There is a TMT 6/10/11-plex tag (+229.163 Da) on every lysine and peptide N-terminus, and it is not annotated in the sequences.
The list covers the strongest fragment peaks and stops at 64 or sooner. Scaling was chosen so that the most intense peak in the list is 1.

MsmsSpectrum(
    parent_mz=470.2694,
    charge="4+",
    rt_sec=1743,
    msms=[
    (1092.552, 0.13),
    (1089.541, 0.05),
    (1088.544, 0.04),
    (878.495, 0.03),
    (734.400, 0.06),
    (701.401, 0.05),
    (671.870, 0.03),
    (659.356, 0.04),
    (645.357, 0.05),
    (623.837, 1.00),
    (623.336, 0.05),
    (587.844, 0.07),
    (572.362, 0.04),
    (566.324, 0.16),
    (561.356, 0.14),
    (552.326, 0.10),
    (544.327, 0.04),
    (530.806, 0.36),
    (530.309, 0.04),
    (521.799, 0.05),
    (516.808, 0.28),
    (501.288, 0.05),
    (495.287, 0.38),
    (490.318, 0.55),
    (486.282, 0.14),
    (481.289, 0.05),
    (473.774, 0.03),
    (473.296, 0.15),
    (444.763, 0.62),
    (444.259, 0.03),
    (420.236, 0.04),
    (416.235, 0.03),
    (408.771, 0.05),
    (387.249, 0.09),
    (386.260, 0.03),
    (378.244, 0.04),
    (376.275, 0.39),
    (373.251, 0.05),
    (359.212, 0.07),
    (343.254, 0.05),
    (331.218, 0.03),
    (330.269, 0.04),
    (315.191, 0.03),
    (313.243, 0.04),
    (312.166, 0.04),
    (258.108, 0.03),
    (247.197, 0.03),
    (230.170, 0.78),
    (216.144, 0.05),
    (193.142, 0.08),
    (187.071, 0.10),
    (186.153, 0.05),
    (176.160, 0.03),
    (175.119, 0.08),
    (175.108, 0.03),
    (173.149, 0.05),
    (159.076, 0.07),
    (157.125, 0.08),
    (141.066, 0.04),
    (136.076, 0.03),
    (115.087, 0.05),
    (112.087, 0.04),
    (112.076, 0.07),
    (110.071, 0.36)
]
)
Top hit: EGKDTAADAANK - 99%
Calculated mass: 1877.0463 Da | Precursor error: +1.2 ppm | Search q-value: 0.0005 | Protein match: Late embryogenesis abundant protein ECP63-like domain-containing protein (KIW84_062107, A0A9D5A5D8) | Protein positions: 232-243 | Species: Pisum sativum | Neutral mass: 1877.048 Da | Order not shown by the fragments: none
Ions assigned: 159.076 (internal AD-CO) | 187.071 (internal AD) | 230.170 (whole tag) | 258.108 (internal AAD) | 331.218 (a1+) | 359.212 (b1+) | 376.275 (y1+) | 378.244 (b3-H2O++) | 387.249 (b3++) | 416.235 (b2+) | 444.763 (b4++) | 473.296 (y2-NH3+) | 486.282 (b5-H2O++) | 490.318 (y2+) | 495.287 (b5++) | 521.799 (b6-H2O++) | 530.309 (internal GKD) | 530.806 (b6++) | 544.327 (y3-NH3+) | 561.356 (y3+) | 566.324 (b7++) | 623.837 (b8++) | 659.356 (b9++) | 1088.544 (y9-NH3+) | 1089.541 (y9-NH3+ isotope)

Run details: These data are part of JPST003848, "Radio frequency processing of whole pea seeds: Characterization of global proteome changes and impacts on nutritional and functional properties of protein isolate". Sampled organism(s): Lathyrus oleraceus subsp. oleraceus. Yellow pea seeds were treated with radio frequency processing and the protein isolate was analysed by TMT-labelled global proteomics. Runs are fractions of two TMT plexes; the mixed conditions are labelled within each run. Protein isolate from pea seeds, TMT labelling, fractionation into 8 fractions per plex, LC-MS/MS on Q Exactive. Conditions of this sample: material: seed protein isolate. Protein digestion was performed with trypsin. Instrument and fragmentation method: Q Exactive, HCD.